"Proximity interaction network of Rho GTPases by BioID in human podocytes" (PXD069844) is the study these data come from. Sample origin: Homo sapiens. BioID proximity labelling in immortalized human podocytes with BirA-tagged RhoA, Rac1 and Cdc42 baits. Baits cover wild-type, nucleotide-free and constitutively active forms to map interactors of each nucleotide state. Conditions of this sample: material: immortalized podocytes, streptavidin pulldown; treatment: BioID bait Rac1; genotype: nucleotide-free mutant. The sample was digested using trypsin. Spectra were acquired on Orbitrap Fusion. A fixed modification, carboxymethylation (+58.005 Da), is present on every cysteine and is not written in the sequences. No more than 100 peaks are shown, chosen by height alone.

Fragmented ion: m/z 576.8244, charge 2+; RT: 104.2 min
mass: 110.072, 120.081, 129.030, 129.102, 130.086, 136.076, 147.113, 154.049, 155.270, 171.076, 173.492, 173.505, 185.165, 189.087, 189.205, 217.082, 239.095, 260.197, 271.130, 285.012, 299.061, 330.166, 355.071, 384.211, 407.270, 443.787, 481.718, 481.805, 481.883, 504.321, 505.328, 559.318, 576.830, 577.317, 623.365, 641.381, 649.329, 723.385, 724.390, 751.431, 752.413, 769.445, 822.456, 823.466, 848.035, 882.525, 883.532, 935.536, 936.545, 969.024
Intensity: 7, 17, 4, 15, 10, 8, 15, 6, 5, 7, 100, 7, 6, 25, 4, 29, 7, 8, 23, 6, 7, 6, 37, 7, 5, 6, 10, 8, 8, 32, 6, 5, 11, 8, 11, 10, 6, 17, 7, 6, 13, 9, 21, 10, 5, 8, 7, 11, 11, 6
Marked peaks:
imm(H)	110.072
imm(F)	120.081
y1-H2O+	129.102
y1-NH3+	130.086
y1+	147.113
y2+	260.197
b2+	271.130
b3+	384.211
y3+	407.270
y4+	504.321
y4+ iso1	505.328
prec++	576.830
y5+	641.381
b5+	649.329
y6-NH3+	752.413
y6+	769.445
y7+	882.525
y7+ iso1	883.532
Leading candidate: (fo)-ELLQHPFLK, good, 85% / something unlisted, speculative, 15%
Precursor error: +0.3 ppm
Intensity explained: 34%
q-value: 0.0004
Precursor neutral mass: 1151.634 Da